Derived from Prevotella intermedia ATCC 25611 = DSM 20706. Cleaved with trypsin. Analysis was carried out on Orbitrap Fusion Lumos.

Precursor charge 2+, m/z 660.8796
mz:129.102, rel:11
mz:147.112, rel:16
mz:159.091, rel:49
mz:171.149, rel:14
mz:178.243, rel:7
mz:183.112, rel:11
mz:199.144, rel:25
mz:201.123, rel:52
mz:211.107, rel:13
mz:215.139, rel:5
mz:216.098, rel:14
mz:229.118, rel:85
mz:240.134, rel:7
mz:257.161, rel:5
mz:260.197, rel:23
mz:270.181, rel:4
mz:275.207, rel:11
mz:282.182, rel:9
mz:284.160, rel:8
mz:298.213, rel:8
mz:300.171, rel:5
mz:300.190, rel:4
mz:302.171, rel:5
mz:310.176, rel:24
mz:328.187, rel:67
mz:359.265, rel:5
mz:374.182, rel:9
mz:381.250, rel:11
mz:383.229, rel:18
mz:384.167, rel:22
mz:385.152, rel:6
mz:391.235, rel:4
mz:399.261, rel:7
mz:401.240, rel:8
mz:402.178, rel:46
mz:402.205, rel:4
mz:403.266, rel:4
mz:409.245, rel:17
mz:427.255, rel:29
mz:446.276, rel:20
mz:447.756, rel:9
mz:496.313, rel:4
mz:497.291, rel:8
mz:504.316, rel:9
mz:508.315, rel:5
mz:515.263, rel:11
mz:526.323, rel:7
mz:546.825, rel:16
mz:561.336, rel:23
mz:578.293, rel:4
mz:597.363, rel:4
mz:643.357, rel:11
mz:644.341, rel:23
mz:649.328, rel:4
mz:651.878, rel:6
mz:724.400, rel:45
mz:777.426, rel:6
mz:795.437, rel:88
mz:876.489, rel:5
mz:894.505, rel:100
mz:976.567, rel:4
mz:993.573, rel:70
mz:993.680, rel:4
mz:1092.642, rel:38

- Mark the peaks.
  [(147.112, "y1"), (275.207, "y2"), (403.266, "y3"), (504.316, "y4"), (561.336, "y5"), (724.400, "y6"), (795.437, "y7"), (894.505, "y8"), (447.756, "y8^2+"), (993.573, "y9"), (497.291, "y9^2+"), (1092.642, "y10"), (546.825, "y10^2+"), (229.118, "b2"), (328.187, "b3"), (427.255, "b4"), (526.323, "b5"), (597.363, "b6"), (129.102, "y1-H2O"), (777.426, "y7-H2O"), (876.489, "y8-H2O"), (211.107, "b2-H2O"), (310.176, "b3-H2O"), (409.245, "b4-H2O"), (508.315, "b5-H2O"), (201.123, "a2"), (300.190, "a3"), (399.261, "a4"), (651.878, "precursor-H2O^2+"), (171.149, "internal VV-CO"), (199.144, "internal VV"), (257.161, "internal QK"), (270.181, "internal VVA"), (298.213, "internal VVV")]

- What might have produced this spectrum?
  EVVVVAYGTQKK (0.99)

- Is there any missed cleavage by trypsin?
  1 found, after K11.